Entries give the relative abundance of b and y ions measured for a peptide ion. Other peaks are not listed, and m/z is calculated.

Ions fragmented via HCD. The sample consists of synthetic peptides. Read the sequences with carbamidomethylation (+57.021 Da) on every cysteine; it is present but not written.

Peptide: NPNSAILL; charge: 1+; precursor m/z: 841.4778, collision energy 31
484.2150(999) "b5"
597.2991(699) "b6"
212.1030(569) "b2"
413.1779(310) "b4"
326.1459(140) "b3"

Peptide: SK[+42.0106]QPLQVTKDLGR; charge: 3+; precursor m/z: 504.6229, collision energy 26
563.8326(999) "y10++"
627.8619(350) "y11++"
258.1448(340) "b2"
386.2034(110) "b3"
689.3940(70) "y6"
788.4625(60) "y7"
345.2245(50) "y3"
458.7642(50) "y8++"
515.3062(50) "y9++"
460.2514(30) "y4"
588.3464(30) "y5"
916.5211(30) "y8"
394.7349(20) "y7++"
724.3988(20) "b6"
1029.6051(10) "y9"

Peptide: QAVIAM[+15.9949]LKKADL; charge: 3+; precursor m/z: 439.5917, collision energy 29
453.2599(999) "y8++"
509.8019(849) "y9++"
412.2554(599) "b4"
559.3361(230) "y10++"
417.7413(140) "y7++"
593.3367(130) "b11++"
132.1019(100) "y1"
574.3559(100) "y5"
687.4399(100) "y6"
446.2609(80) "y4"
247.1288(70) "y2"
905.5125(70) "y8"
594.8547(60) "y11++"
200.1030(50) "b2"
834.4753(40) "y7"
299.1714(20) "b3"
344.2236(20) "y6++"
535.8232(20) "b10++"

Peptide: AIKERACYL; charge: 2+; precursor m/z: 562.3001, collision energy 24
470.2395(999) "y7++"
939.4717(549) "y7"
496.7527(500) "b8++"
811.3767(350) "y6"
185.1284(160) "b2"
295.1652(150) "y2"
829.4349(140) "b7"
415.2211(120) "b7++"
526.7815(120) "y8++"
682.3341(100) "y5"
669.4042(60) "b6"
132.1019(50) "y1"
313.2234(30) "b3"
442.2660(30) "b4"
598.3671(30) "b5"
992.4982(30) "b8"

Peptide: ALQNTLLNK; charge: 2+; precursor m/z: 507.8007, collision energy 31
702.4145(999) "y6"
830.4730(979) "y7"
261.1557(689) "y2"
185.1284(599) "b2"
374.2398(599) "y3"
588.3715(340) "y5"
487.3239(290) "y4"
147.1128(190) "y1"
415.7402(140) "y7++"
313.1870(130) "b3"
472.2822(80) "y8++"
528.2776(40) "b5"
943.5571(30) "y8"
427.2299(20) "b4"
641.3617(20) "b6"

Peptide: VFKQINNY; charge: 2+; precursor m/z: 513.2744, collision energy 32
779.4046(999) "y6"
182.0812(569) "y1"
926.4730(500) "y7"
503.2976(370) "b4"
247.1441(350) "b2"
296.1241(210) "y2"
616.3817(180) "b5"
375.2391(170) "b3"
410.1670(150) "y3"

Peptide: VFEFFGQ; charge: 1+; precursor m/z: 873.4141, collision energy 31
376.1867(999) "b3"
247.1441(889) "b2"
204.0979(400) "y2"
351.1663(290) "y3"
147.0764(280) "y1"
523.2551(220) "b4"
498.2347(100) "y4"
670.3235(30) "b5"

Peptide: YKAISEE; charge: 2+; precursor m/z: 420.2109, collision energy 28
148.0604(999) "y1"
292.1656(240) "b2"
476.2867(190) "b4"
363.2027(180) "b3"
676.3512(170) "y6"
692.3614(140) "b6"
364.1351(80) "y3"
563.3188(80) "b5"
277.1030(50) "y2"

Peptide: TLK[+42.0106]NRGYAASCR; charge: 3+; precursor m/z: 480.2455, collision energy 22
612.7988(999) "y10++"
527.7460(180) "y9++"
215.1390(110) "b2"
564.2559(90) "y5"
493.2188(70) "y4"
669.3408(60) "y11++"
422.1816(40) "y3"
438.2403(40) "b7++"
328.1979(20) "b5++"
385.2445(20) "b3"
473.7589(20) "b8++"
282.6316(10) "y5++"
356.7086(10) "b6++"
470.7245(10) "y8++"
784.3406(10) "y7"
875.4734(10) "b7"

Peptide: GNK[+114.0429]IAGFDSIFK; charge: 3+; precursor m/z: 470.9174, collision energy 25
813.4141(999) "y7"
884.4512(609) "y8"
609.3243(549) "y5"
414.2096(519) "b3"
527.2936(280) "b4"
756.3926(230) "y6"
494.2973(190) "y4"
294.1812(140) "y2"
378.7000(130) "y6++"
655.3522(130) "b6"
598.3307(110) "b5"
620.3402(80) "y10++"
147.1128(60) "y1"
172.0717(60) "b2"
207.6084(60) "b3++"
442.7292(60) "y8++"
299.6690(40) "b5++"
407.2107(40) "y7++"
407.2653(40) "y3"
997.5353(30) "y9"
305.1658(20) "y5++"
802.4206(20) "b7"

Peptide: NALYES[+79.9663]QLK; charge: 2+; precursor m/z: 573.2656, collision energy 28
847.3597(999) "y6"
960.4438(809) "y7"
299.1714(779) "b3"
186.0873(739) "b2"
684.2964(180) "y5"
147.1128(160) "y1"
555.2538(130) "y4"
260.1969(90) "y2"
424.1835(80) "y6++"
480.7255(80) "y7++"
1031.4810(70) "y8"
462.2347(50) "b4"
388.2554(30) "y3"